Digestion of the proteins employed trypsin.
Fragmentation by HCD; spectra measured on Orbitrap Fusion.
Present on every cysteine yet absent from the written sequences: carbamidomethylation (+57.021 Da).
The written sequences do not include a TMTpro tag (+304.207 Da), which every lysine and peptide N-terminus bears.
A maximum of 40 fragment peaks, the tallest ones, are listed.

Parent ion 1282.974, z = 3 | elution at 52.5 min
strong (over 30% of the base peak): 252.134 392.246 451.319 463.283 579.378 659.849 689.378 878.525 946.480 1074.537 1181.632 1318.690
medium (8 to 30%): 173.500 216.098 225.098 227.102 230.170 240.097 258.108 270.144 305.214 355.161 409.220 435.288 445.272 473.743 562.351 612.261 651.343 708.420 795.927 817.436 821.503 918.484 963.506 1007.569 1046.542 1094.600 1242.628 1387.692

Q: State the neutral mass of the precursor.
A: Evaluating 3 × (m/z − 1.00728) gives 3845.900 Da.

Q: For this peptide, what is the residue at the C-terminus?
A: K (lysine).

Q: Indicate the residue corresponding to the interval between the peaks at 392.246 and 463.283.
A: Taking the difference yields 71.037, in agreement with alanine (A), residue mass 71.037.

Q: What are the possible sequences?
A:
#1 SAPEQEQPATVSQEEDQVSAIHSSEGLEQK: very high

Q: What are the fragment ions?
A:
ion	m/z
internal SQ	216.098
internal HS	225.098
internal PE	227.102
internal EQ-H2O	240.097
internal PAT-H2O	252.134
internal EQ	258.108
internal PAT	270.144
whole tag	305.214
internal PEQ	355.161
b1	392.246
internal SAIH	409.220
a2	435.288
b2-H2O	445.272
y1	451.319
b2	463.283
y2-NH3	562.351
y2	579.378
internal PEQEQ	612.261
y9^2+	659.849
b4	689.378
y3	708.420
b5	817.436
y4	821.503
y5	878.525
a6	918.484
b6	946.480
y6	1007.569
a7	1046.542
b7	1074.537
y7	1094.600
y8	1181.632
b9	1242.628
y9	1318.690

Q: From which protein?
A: Erythrocyte membrane protein band 4.1-like 3 (Epb41l3, A6KF70), residues 932 to 961; number of other genes with the same peptide: 2.